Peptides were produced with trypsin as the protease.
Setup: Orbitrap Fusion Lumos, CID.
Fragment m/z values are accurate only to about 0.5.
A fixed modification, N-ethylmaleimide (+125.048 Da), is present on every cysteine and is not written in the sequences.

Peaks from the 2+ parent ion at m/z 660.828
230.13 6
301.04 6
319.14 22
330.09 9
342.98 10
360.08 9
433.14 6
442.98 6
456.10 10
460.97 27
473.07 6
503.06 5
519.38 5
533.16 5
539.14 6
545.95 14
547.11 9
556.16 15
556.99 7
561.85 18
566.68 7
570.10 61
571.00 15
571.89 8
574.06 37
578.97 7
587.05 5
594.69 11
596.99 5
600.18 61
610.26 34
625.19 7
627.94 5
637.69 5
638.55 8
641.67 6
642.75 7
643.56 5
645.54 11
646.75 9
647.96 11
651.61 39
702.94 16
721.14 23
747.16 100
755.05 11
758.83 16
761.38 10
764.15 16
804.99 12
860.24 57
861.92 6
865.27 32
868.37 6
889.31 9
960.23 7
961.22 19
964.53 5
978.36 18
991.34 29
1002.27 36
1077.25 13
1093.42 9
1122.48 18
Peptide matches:
- TPMMIFPAIHY, almost certain
Calculated monoisotopic mass: 1319.6406 Da
Cleavages seen: 10 of 10
Observed mass: 1319.641 Da
Peptide ends: one end was not made by the enzyme
Fragment ions: 330.09: b3; 433.14: a4; 442.98: b4-H2O; 460.97: b4; 503.06: y4; 556.16: b5-H2O; 556.99: b5-H2O 13C; 561.85: y9++; 570.10: b10++; 574.06: b5; 600.18: y5; 610.26: y10++; 651.61: precursor-H2O++; 721.14: b6; 747.16: y6; 860.24: y7; 889.31: b8; 991.34: y8; 1002.27: b9; 1122.48: y9